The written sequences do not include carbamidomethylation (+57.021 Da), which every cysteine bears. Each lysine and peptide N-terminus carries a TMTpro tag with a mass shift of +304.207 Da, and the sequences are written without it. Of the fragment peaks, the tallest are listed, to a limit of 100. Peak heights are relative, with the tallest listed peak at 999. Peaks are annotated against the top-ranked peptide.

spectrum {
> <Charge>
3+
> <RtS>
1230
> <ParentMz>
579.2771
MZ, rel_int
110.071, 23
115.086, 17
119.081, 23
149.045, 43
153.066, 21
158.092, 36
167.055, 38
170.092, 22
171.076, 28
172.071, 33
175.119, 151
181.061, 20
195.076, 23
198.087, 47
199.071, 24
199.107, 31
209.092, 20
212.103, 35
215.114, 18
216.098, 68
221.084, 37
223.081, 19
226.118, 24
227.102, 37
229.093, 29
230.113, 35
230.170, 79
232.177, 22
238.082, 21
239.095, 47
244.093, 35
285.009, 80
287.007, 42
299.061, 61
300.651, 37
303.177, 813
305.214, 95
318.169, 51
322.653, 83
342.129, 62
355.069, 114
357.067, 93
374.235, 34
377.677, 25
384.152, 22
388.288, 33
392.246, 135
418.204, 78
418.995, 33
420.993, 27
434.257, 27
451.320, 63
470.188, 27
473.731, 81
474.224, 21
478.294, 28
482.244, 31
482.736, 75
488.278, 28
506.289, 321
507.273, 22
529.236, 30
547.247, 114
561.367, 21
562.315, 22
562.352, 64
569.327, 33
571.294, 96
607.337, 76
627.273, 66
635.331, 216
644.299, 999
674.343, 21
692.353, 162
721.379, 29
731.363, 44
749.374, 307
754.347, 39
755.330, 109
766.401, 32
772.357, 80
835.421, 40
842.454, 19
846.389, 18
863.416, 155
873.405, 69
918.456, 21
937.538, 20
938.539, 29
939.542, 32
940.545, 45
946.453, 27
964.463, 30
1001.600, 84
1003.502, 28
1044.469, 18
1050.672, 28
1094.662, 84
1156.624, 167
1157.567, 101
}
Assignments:
175.119: y1
303.177: y2
418.204: y3
547.247: y4
644.299: y5
322.653: y5(2+)
772.357: y6
873.405: y7
1044.469: y9
392.246: b1
506.289: b2
635.331: b3
692.353: b4
749.374: b5
863.416: b6
964.463: b7
158.092: y1-NH3
529.236: y4-H2O
627.273: y5-NH3
754.347: y6-H2O
755.330: y6-NH3
377.677: y6-H2O(2+)
488.278: b2-H2O
674.343: b4-H2O
731.363: b5-H2O
846.389: b6-NH3
946.453: b7-H2O
478.294: a2
607.337: a3
721.379: a5
835.421: a6
172.071: int. GN
198.087: int. NT-H2O
199.107: int. PE-CO
209.092: int. PE-H2O
212.103: int. TQ-H2O
216.098: int. NT
226.118: int. QP
227.102: int. PE
229.093: int. GGN
230.113: int. TQ
244.093: int. NE
342.129: int. PED
470.188: int. QPED
305.214: cleaved tag
First choice: SNEGGNTQPEDQR
Match confidence: confident, 99%
Modified residues: only the fixed ones; Elemental formula: C62[13C]7H111N21[15N]2O29; Monoisotopic mass: 1734.8094 Da; Protein match: E3 ubiquitin-protein ligase RNF213 (Rnf213, E9Q555); Protein positions: 298-310; Taxon: Mus musculus; Observed mass: 1734.809 Da

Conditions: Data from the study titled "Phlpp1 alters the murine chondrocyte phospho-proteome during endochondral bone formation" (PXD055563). The origin of the sample is Mus musculus. The sample: material: chondrocytes; extract: total protein (unenriched); fraction: 04. Proteins were digested with trypsin. Spectra from Orbitrap Fusion Lumos.